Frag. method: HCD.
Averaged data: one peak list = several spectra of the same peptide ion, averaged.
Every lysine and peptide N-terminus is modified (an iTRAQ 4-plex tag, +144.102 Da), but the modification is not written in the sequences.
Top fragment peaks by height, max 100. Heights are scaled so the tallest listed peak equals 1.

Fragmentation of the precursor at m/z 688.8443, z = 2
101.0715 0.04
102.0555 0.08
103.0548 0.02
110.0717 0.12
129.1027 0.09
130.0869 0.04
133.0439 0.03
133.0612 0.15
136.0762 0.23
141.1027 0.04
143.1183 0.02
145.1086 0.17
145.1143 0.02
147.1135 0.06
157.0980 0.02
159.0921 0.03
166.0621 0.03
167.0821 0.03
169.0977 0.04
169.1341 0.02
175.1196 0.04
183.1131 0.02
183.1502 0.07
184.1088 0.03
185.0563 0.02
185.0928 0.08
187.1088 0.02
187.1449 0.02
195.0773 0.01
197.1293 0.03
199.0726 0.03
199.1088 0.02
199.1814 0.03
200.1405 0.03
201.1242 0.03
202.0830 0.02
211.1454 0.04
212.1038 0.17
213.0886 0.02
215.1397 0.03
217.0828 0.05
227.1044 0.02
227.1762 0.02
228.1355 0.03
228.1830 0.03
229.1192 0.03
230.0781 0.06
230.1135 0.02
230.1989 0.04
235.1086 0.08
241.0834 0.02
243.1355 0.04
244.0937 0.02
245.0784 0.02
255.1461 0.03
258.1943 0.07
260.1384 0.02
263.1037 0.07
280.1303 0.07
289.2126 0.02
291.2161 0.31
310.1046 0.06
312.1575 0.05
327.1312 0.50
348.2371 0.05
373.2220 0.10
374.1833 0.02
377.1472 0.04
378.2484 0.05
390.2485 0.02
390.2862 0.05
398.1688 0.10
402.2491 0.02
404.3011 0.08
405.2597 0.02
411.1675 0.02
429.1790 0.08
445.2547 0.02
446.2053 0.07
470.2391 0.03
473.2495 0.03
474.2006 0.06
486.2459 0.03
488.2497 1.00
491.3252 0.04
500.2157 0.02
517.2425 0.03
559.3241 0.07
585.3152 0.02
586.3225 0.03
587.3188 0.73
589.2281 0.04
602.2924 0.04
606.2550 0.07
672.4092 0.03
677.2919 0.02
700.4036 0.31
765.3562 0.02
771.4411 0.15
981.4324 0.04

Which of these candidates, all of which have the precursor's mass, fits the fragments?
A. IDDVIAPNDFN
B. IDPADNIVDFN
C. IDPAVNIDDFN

Choose A, IDDVIAPNDFN. b and y ions matched: 10 for A, 4 for B and 4 for C.

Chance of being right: 99%
Peak labels:
- 488.2497: b3
- 587.3188: b4
- 327.1312: internal-PND
- 700.4036: b5
- 145.1086: whole tag
- 771.4411: b6
- 133.0612: y1
- 398.1688: internal-APND
- 373.2220: b2
- 559.3241: a4
- 606.2550: y5
- 258.1943: b1
- 263.1037: y2-NH3
- 280.1303: y2
- 474.2006: internal-PNDF
- 230.1989: a1
- 589.2281: y5-NH3
- 377.1472: y3-H2O
- 672.4092: a5
- 470.2391: b3-H2O
- 677.2919: y6